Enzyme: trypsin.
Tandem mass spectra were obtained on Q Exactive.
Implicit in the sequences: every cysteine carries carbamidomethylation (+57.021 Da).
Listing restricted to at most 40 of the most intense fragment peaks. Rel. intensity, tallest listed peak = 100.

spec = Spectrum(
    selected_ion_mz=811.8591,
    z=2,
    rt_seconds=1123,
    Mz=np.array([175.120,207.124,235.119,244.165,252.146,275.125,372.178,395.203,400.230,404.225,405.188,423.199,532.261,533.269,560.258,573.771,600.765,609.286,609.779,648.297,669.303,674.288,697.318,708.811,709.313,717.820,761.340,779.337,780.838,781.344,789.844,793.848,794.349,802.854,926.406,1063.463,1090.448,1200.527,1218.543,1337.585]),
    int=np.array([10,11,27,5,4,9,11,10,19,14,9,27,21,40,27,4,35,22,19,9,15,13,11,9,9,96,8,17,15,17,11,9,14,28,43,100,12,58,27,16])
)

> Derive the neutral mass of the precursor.
1621.704 Da, found by subtracting 1.00728 from the m/z and multiplying the difference by 2.

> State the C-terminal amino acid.
Arginine, R.

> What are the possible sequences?
TSPHHHFMDEATGR 0.99

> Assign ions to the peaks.
y1+ (175.12), internal PH-CO (207.12), internal PH (235.12), internal HH (275.13), internal PHH (372.18), a4+ (395.20), y4+ (404.23), b4-H2O+ (405.19), b4+ (423.20), a5+ (532.26), y5+ (533.27), b5+ (560.26), y10++ (600.77), y6+ (648.30), b6+ (697.32), y12-H2O++ (708.81), y12-NH3++ (709.31), y12++ (717.82), y13++ (761.34), y7+ (779.34), prec-H2O++ (802.85), y8+ (926.41), y9+ (1063.46), b9+ (1090.45), y10+ (1200.53), y11+ (1337.59)

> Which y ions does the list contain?
y1, y4, y5, y6, y7, y8, y9, y10, y11, y12 and y13.